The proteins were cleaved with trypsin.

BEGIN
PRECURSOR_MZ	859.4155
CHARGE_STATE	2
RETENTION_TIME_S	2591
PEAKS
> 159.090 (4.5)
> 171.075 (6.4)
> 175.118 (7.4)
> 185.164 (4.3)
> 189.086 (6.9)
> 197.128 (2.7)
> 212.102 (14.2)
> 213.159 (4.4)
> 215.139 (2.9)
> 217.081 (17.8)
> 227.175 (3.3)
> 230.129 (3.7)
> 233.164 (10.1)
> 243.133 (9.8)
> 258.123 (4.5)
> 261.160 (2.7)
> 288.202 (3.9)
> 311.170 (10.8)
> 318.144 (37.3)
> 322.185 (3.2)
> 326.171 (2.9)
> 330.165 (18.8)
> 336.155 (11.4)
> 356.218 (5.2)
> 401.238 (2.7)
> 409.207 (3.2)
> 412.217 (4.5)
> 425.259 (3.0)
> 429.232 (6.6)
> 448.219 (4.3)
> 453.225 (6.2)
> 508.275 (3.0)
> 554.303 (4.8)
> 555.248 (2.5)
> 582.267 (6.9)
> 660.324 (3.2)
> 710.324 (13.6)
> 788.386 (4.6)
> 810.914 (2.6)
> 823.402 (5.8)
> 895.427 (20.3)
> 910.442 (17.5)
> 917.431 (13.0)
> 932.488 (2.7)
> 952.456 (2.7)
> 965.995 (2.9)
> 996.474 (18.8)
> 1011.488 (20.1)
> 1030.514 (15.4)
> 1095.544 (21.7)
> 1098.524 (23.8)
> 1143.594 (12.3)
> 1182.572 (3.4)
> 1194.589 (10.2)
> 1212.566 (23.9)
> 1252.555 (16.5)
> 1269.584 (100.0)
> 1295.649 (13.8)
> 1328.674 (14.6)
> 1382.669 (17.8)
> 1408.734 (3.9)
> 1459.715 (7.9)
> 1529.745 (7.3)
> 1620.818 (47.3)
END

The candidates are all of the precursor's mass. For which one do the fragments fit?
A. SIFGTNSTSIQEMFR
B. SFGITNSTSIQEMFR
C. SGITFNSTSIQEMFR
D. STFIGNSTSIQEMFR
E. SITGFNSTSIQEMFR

The answer is STFIGNSTSIQEMFR, option D. Compare the matched b and y ions: 11 for A, 11 for B, 11 for C, 15 for D and 11 for E.

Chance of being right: 99%
Interpreted peaks: b2-H2O 171.08; y1 175.12; b2 189.09; internal-FI-CO 233.16; internal-FI 261.16; b3-H2O 318.14; y2 322.19; b3 336.16; y3 453.23; y4 582.27; y5 710.32; y6 823.40; y7 910.44; y8 1011.49; y9 1098.52; y10 1212.57; y11-NH3 1252.56; y11 1269.58; y12 1382.67; y13 1529.75